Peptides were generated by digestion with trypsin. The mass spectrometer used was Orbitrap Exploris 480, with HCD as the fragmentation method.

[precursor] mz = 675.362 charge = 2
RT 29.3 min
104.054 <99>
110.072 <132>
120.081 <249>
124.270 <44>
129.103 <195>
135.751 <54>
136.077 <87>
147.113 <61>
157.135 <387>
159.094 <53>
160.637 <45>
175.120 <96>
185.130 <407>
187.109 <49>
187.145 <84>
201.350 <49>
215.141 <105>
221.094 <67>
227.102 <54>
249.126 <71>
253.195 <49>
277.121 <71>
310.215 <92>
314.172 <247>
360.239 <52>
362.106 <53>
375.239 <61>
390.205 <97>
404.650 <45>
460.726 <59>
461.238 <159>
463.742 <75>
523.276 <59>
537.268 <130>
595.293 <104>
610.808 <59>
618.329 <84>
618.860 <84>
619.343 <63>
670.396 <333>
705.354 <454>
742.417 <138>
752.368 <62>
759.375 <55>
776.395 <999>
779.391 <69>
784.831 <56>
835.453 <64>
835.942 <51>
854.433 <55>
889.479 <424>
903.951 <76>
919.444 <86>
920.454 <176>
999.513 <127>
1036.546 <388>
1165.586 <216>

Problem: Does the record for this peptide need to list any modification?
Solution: No reportable modification.

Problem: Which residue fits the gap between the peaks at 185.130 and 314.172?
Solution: Difference 129.042, in line with glutamate (E) (residue mass 129.043).

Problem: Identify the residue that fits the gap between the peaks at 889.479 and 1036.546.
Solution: For a gap of 147.067, the match is phenylalanine (F), with residue mass 147.068.

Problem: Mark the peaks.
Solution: y1 175.120; y3 375.239; y5 618.329; y6 705.354; y7 776.395; y8 889.479; y9 1036.546; y10 1165.586; b2 185.130; b3 314.172; b4 461.238; y7-NH3 759.375; a2 157.135; int EF-CO 249.126; int EF 277.121; int LEF 390.205; Imm-F 120.081

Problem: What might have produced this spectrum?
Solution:
* ALEFLASNESLR 0.99

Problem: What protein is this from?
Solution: HD family phosphohydrolase (C3Y92_01035, A0A4P6HHD7, Solidesulfovibrio carbinolicus), residues 135 to 146.

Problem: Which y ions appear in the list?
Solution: y1, y3, y5, y6, y7, y8, y9 and y10.

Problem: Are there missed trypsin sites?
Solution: None present.

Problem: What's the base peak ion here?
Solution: Identity of m/z 776.395: y7 - the last 7 residues (ASNESLR), charge 1+.